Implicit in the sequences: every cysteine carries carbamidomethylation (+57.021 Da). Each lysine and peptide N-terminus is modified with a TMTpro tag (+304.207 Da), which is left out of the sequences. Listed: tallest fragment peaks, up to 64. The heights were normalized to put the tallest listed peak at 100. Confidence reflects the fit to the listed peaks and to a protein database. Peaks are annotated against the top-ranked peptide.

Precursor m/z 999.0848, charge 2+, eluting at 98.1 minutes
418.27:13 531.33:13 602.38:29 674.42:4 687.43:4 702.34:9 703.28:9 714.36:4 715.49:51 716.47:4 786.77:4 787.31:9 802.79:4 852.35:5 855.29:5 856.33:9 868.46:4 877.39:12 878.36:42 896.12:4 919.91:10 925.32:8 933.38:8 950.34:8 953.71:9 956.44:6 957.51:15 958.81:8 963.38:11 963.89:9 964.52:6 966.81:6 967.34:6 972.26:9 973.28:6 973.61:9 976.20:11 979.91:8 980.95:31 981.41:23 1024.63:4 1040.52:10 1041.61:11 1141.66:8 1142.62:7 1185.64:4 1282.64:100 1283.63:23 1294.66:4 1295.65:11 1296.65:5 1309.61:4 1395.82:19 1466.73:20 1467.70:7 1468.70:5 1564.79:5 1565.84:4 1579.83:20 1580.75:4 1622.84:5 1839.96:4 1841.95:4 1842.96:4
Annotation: 674.42 (y6); 973.61 (y9 +AVE); 1185.64 (y11 +PD); 1282.64 (y12 +P); 1395.82 (y13 +L); 1466.73 (y14 +A); 1579.83 (y15 +L); 418.27 (b1 +L); 531.33 (b2 +L); 602.38 (b3 +A); 715.49 (b4 +L); 1024.63 (b7 +PPD); 1622.84 (b13); 956.44 (y9-NH3); 687.43 (a4); 716.47 (b4+i); 1283.63 (y12+i); 1467.70 (y14+i); 1580.75 (y15+i)
Likeliest peptide: LLALPPDAVELADVTR (confident)
PTMs: only the fixed ones | Formula: C84[13C]7H154N20[15N]2O27 | Theoretical neutral mass: 1996.1529 Da | Matched intensity: 46% | Bonds covered: 8 of 15 | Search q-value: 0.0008 | Protein match: NACHT domain-containing protein (KY5_6371, A0A291QI41) | Protein positions: 933-948 | Residues the ladder does not order: P6-D7, A8-E10, L11-D13, V14-R16

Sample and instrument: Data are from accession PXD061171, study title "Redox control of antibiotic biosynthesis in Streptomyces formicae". Organism(s): Streptomyces formicae. Digestion of the proteins employed trypsin. Data were collected with CID fragmentation on Orbitrap Eclipse. Fragment m/z values are accurate only to about 0.5.